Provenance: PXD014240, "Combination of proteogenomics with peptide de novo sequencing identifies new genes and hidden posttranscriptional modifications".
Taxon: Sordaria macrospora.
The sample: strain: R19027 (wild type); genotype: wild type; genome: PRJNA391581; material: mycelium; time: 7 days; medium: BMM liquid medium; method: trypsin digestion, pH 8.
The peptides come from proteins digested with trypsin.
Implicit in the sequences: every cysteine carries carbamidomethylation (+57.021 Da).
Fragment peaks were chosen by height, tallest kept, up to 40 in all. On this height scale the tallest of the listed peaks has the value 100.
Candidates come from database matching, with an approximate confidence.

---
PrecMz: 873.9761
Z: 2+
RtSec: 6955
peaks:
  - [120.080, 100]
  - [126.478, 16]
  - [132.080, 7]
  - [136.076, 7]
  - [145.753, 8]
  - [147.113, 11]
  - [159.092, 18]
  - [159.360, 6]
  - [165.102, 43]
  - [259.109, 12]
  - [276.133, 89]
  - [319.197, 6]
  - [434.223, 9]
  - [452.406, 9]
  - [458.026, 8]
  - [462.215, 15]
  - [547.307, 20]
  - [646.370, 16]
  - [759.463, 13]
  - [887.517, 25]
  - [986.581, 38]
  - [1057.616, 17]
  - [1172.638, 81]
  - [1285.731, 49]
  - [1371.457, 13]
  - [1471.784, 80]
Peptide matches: {"FQWLDAVQIVLDTAK": "99%"}
Formula: C82H127N19O23
Theoretical neutral mass: 1745.9352 Da
Intensity explained: 72%
Bond coverage: 12 of 14
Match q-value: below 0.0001
Source protein: Glycoside hydrolase family 125 protein (SMACR_07631, A0A8S8ZT88)
Protein's organism: Sordaria macrospora
Residues the ladder does not order: F1-Q2, T13-A14
Peaks accounted for: y1 (147.113); y3 (319.197); y4 (434.223); y5 (547.307); y6 (646.370); y7 (759.463); y8 (887.517); y9 (986.581); y10 (1057.616); y11 (1172.638); y12 (1285.731); b2 (276.133); b3 (462.215); b2-17 (259.109); imm. F (120.080); imm. W (159.092)